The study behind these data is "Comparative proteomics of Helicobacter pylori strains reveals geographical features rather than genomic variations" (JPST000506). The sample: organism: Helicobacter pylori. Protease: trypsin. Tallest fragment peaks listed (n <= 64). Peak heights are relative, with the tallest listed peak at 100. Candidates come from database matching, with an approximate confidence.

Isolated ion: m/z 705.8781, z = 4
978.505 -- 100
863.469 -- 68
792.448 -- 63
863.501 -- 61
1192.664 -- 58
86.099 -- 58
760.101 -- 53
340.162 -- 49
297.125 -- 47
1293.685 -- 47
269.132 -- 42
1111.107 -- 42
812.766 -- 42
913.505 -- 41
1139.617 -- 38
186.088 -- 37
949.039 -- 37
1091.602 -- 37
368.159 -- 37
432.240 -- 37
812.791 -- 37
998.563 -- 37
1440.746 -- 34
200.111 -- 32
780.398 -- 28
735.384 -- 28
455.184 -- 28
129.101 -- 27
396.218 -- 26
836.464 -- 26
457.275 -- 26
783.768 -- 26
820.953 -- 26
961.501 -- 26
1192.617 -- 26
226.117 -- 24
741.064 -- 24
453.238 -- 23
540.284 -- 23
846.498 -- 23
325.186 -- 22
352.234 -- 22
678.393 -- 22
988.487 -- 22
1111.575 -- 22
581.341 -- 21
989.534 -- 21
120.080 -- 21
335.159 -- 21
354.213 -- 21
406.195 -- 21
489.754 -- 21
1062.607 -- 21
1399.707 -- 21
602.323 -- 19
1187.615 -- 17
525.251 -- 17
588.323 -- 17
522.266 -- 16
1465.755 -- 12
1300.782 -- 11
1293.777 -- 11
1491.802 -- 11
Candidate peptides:
  GAANASAGPGAVAGKLSFTTIDANDFLRK, probability 0.99
Mass error: +9.5 ppm | Intensity explained: 53% | Bond coverage: 14 of 28 | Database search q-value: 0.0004 | Precursor neutral mass: 2819.483 Da | Order taken from the database: G1-A5, P9-A11, V12-A13, G14-L16, F18-T19, D25-K29
Peak identities:
978.51 → y8
863.47 → y7
792.45 → y6
86.10 → Imm-L/I
297.13 → b4-17
1293.69 → b16
1111.11 → y21^2
812.77 → y24^3
913.51 → y16^2
1139.62 → y22^2
186.09 → internal-AN
1091.60 → y9
368.16 → b5-17
432.24 → y7^2
998.56 → y18^2
1440.75 → y12
455.18 → b6-17
129.10 → y1-18
783.77 → y23^3
1192.62 → y10
226.12 → internal-AGP
741.06 → y21^3
325.19 → internal-PGAV
678.39 → y5
989.53 → y18-18^2
120.08 → Imm-F
489.75 → y8^2
525.25 → b7-18